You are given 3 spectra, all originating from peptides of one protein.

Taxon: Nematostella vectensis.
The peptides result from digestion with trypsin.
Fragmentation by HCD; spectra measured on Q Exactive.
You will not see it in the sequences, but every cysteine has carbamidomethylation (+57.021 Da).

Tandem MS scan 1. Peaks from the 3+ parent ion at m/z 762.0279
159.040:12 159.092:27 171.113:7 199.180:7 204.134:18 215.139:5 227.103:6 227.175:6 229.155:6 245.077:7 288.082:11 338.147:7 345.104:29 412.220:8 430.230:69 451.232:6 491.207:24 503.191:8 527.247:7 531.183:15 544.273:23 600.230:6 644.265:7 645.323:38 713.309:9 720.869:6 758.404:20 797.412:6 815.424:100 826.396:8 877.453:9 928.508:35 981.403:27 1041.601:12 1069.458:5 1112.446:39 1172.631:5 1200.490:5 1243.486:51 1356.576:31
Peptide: (+43.01)-DEGWLAEHMMILGLTNPEGK (0.85)
Fragment annotation: b1 159.040, imm W 159.092, internal-LG 171.113, internal-IL-CO 199.180, y2 204.134, internal-LT 215.139, internal-PE 227.103, internal-IL 227.175, b2 288.082, internal-AEH 338.147, b3 345.104, y4-H2O 412.220, y4 430.230, internal-LAEH 451.232, b8 2+ 491.207, a4 503.191, y5-NH3 527.247, b4 531.183, y5 544.273, b5 644.265, y6 645.323, y13 2+ 720.869, y7 758.404, y8-H2O 797.412, y8 815.424, y16 2+ 877.453, y9 928.508, b8 981.403, y10 1041.601, b9 1112.446, y11 1172.631, b10 1243.486, b11 1356.576

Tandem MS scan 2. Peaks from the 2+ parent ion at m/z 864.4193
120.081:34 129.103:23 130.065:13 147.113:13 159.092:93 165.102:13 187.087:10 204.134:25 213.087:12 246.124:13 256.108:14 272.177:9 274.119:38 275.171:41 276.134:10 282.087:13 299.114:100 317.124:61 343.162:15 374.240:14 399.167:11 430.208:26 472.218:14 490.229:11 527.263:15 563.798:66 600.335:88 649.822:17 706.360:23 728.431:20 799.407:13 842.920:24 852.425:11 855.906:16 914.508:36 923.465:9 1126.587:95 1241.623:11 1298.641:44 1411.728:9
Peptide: (+43.01)-SWLGDPDWKPEVAGK (0.90)
Fragment annotation: y1-H2O 129.103, y1 147.113, imm W 159.092, y2 204.134, internal-DP 213.087, y3 275.171, b2-H2O 299.114, b2 317.124, y4 374.240, internal-PDW 399.167, b3 430.208, internal-WLGD 472.218, internal-PDWK 527.263, y10 2+ 563.798, y6 600.335, y12 2+ 649.822, y13 2+ 706.360, y7 728.431, y14 2+ 799.407, precursor-NH3 2+ 855.906, y8 914.508, y10 1126.587, y11 1241.623, y12 1298.641, y13 1411.728

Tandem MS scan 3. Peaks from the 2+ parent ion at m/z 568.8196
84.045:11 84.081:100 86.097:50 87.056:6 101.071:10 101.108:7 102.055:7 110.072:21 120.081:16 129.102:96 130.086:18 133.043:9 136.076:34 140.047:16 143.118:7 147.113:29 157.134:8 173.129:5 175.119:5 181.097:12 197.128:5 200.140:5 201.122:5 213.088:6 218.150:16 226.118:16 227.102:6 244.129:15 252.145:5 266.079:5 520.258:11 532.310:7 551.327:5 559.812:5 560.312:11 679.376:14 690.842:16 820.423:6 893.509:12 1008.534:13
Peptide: KDTIFTNVAK (0.99)
Fragment annotation: imm K-NH3 84.081, imm L/I 86.097, imm N 87.056, a1 101.108, imm F 120.081, y1-H2O 129.102, y1-NH3 130.086, y1 147.113, y2-H2O 200.140, y2-NH3 201.122, y2 218.150, b2-H2O 226.118, b2-NH3 227.102, b2 244.129, y5 532.310, precursor-H2O 2+ 559.812, y6 679.376, b7 820.423, y8 893.509, y9 1008.534

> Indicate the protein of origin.
phosphoenolpyruvate carboxykinase (GTP) (NEMVEDRAFT_v1g166171, A7S417).

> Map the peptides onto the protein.
DEGWLAEHMMILGLTNPEGK (253-272), KDTIFTNVAK (349-358), SWLGDPDWKPEVAGK (380-394).

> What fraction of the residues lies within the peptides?
Together they cover 45 out of 627 residues (7%).